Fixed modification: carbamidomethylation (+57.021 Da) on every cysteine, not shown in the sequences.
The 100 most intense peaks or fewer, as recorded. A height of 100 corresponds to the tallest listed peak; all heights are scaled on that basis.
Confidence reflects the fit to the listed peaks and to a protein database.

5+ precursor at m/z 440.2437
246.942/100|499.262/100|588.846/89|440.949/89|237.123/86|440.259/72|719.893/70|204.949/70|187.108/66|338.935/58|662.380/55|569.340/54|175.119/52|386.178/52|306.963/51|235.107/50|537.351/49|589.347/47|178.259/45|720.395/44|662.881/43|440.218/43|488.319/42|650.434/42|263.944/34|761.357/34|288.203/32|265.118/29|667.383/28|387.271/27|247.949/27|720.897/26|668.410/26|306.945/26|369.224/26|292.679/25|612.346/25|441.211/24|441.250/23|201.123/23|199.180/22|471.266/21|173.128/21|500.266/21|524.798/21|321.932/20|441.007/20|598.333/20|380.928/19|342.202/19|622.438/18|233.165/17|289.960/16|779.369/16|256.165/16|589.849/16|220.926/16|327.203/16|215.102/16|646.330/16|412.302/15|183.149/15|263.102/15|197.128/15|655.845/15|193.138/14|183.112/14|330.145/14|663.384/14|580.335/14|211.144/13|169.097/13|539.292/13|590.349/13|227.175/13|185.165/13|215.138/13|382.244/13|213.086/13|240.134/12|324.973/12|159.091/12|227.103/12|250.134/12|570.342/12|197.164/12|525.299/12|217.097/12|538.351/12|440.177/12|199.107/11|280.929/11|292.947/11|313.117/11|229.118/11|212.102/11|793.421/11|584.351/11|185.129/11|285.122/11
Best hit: INRDLFDFSTRFITRPAK
Probability: 0.90
Molecular formula: C100H157N29O27
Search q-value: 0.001
Observed mass: 2196.182 Da
Peak identities: 499.262 is b4, 588.846 is y10^2+, 719.893 is y12^2+, 662.380 is y11^2+, 589.347 is y10^2+ isotope, 720.395 is y12^2+ isotope, 662.881 is y11^2+ isotope, 720.897 is y12^2+ 2nd isotope, 668.410 is y6-17, 612.346 is b5, 201.123 is y2-17, 471.266 is a4, 500.266 is b4 isotope, 589.849 is y10^2+ 2nd isotope, 663.384 is y11^2+ 2nd isotope, 580.335 is y10-17^2+, 590.349 is y10^2+ 3rd isotope, 250.134 is b4^2+, 793.421 is y13^2+, 584.351 is a5

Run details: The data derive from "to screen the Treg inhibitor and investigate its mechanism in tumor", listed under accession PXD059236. Biological source: Homo sapiens. The sample: strain: HEK293T expressing RUNX1-Clu-Myc; genotype: overexpression of RUNX1-Clu-Myc; treatment: MG132 then Lanatoside C; dose: MG132 5 µM; time: MG132 1 h, then Lanatoside C 6 h. Protease for the digest: trypsin. Mass spectrometer Orbitrap Fusion Lumos, fragmentation HCD.